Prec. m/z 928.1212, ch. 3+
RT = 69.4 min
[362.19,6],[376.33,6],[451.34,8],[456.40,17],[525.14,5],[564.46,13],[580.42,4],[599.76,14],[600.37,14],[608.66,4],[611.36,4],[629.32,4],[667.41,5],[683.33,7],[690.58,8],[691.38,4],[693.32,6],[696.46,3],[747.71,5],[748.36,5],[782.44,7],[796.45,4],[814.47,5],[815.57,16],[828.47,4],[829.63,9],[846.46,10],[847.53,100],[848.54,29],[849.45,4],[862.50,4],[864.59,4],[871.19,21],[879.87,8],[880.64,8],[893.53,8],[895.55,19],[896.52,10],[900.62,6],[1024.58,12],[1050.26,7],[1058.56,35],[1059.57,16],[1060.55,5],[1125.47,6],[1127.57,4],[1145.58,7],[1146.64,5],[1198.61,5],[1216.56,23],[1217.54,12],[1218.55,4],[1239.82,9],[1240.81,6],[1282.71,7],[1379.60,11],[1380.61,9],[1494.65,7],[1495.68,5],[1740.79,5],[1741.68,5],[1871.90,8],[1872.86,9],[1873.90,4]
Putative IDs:
1. (itraq8)-AAGYDLYSAYDYTIPSM(ox)EK(itraq8) [90%]
Modifications: an iTRAQ 8-plex tag on the N-terminus, oxidation on M17 and an iTRAQ 8-plex tag on K19; Theoretical neutral mass: 2781.3669 Da; Explained intensity: 50%; Bond coverage: 14 of 18; Protein: Deoxyuridine 5'-triphosphate nucleotidohydrolase (Dut, P70583); Neutral mass: 2781.342 Da
Fragment assignments: 1058.56 [b7 or y15²⁺]; 1216.56 [b9]; 871.19 [b13-H2O²⁺]; 895.55 [b6]; 456.40 [y5²⁺]; 599.76 [b9-H2O²⁺]; 1217.54 [b9 iso1]; 1024.58 [y6]; 1379.60 [b10]; 896.52 [b6 iso1]; 1872.86 [b14 iso1]; 1380.61 [b10 iso1]; 829.63 [b12²⁺]; 451.34 [y1]; 1871.90 [b14]; 893.53 [y5-H2O]; 690.58 [b10²⁺]; 879.87 [b13²⁺]; 1494.65 [b11]; 782.44 [b5]; 1145.58 [b8]; 376.33 [b1]; 693.32 [y9-H2O²⁺]; 667.41 [b4]; 1495.68 [b11 iso1]; 1198.61 [b9-H2O]; 1146.64 [b8 iso1]; 1741.68 [b13-H2O iso1]; 1740.79 [b13-H2O]; 814.47 [y4]; 1127.57 [b8-H2O]; 580.42 [y2]; 796.45 [y4-H2O]

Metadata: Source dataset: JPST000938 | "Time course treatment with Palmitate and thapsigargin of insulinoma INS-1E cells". Sample organism: Rattus rattus. Experimental condition: material: INS-1E insulinoma cells; strain: INS-1E. Digested with trypsin. Tandem mass spectra were obtained on LTQ Orbitrap Velos by means of CID fragmentation. Fragment masses are of low resolution, good to about 0.5 m/z.